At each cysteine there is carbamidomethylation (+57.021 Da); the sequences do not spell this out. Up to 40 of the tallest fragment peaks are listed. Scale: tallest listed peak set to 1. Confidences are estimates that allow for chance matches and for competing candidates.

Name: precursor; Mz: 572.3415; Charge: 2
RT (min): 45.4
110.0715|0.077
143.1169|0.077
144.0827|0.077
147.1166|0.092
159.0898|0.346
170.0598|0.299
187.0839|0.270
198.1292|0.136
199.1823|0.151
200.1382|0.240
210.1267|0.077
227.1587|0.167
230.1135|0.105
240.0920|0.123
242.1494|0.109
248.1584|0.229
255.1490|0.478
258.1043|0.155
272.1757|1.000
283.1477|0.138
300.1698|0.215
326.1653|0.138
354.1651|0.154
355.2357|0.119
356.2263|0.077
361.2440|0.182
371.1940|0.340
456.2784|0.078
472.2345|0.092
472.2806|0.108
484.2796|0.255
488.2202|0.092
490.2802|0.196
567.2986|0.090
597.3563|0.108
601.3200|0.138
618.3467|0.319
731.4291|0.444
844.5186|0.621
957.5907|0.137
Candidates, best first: {"WIIIQELTK": "99%"}
Molecular formula: C55H90N12O14
Theoretical neutral mass: 1142.6699 Da
Error: -1.3 ppm
Bond coverage: 7 of 8
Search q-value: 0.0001
Neutral mass: 1142.668 Da
Fragment annotation: Imm-W (159.0898) | IQ internal (242.1494) | y2 (248.1584) | a2 (272.1757) | b2 (300.1698) | IIQ internal (355.2357) | y3 (361.2440) | IQE internal (371.1940) | y4-H2O (472.2806) | y4 (490.2802) | y5-NH3 (601.3200) | y5 (618.3467) | y6 (731.4291) | y7 (844.5186) | y8 (957.5907)

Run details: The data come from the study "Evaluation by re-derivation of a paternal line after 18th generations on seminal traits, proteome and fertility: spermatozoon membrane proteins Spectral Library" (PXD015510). This sample is of Oryctolagus cuniculus cuniculus origin. Cleavage enzyme: trypsin. Tandem mass spectra were obtained on TripleTOF 5600.